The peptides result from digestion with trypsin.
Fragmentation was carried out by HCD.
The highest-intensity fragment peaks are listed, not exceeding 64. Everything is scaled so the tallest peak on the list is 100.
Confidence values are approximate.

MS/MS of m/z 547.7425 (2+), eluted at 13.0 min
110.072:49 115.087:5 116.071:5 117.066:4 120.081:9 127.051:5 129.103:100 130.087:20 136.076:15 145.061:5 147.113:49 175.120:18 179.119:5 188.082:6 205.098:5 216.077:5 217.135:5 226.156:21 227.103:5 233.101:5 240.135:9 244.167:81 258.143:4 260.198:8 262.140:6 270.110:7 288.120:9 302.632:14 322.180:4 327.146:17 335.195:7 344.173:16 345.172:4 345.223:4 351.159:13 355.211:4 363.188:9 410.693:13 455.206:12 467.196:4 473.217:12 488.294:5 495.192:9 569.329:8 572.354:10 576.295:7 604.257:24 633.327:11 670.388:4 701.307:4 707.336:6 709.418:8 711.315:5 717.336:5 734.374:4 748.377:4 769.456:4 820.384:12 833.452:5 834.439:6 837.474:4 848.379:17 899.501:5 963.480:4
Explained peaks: {"147.113": "y1 +K", "262.140": "y2 +D", "363.188": "y3 +T", "576.295": "y5 +NV", "707.336": "y6 +M", "145.061": "b2 +GS", "129.103": "y1-H2O", "130.087": "y1-NH3", "345.172": "y3-H2O", "467.196": "y8-NH3²⁺", "127.051": "b2-H2O", "117.066": "a2"}
Candidate: GSENMNVTDK (99%)
Modified residues: none
Theoretical neutral mass: 1093.4710 Da
Mass error: -0.5 ppm
Share of listed intensity explained: 29%
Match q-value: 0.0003
Neutral mass: 1093.470 Da